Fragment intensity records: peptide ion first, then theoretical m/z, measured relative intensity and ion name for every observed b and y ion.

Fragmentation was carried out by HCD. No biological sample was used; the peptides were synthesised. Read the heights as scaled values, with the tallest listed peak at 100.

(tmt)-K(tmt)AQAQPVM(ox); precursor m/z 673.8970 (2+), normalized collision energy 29
166.053 10 y1
265.122 3 y2
362.174 49 y3
429.284 3 b4++
490.233 2 y4
493.313 67 b5++
541.840 13 b6++
587.428 4 b1
591.374 100 b7++
658.465 2 b2
786.524 3 b3
857.561 9 b4
985.620 63 b5
1181.741 4 b7

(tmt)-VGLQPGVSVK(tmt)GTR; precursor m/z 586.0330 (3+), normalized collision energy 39
175.119 36 y1
276.167 2 y2
329.239 35 b1
333.188 11 y3
345.727 4 y4++
386.260 41 b2
395.261 5 y5++
438.777 14 y6++
488.311 2 y7++
499.344 75 b3
516.822 4 y8++
565.348 100 y9++
627.403 94 b4
629.377 17 y10++
685.919 5 y11++
690.446 7 y4
712.456 9 b10++
714.430 56 y12++
740.966 4 b11++
781.477 21 b6
789.514 5 y5
791.490 19 b12++
876.546 19 y6
880.545 4 b7
967.577 4 b8
975.615 6 y7
1032.636 7 y8
1129.689 40 y9
1257.748 3 y10

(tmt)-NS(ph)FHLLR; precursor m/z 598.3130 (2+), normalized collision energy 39
175.119 100 y1
288.203 18 y2
344.213 24 b1
398.173 14 b4++
401.287 13 y3
454.715 2 b5++
511.211 2 b2
538.346 13 y4
685.414 19 y5
795.339 5 b4
908.423 2 b5

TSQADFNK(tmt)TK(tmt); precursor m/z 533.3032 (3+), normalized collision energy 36
189.087 10 b2
317.146 4 b3
376.276 27 y1
388.183 2 b4
417.794 15 y3++
474.816 38 y4++
477.323 23 y2
548.350 60 y5++
605.863 72 y6++
641.382 100 y7++
705.411 31 y8++
748.927 8 y9++

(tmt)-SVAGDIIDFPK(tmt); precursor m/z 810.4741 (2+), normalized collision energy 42
317.202 54 b1
376.276 38 y1
416.271 34 b2
473.328 96 y2
487.308 21 b3
544.329 9 b4
620.397 49 y3
659.356 100 b5
735.424 12 y4
772.440 28 b6
848.508 6 y5
885.524 10 b7
961.592 6 y6
1000.551 46 b8
1133.640 2 y8
1147.620 5 b9
1204.677 2 y9
1303.746 1 y10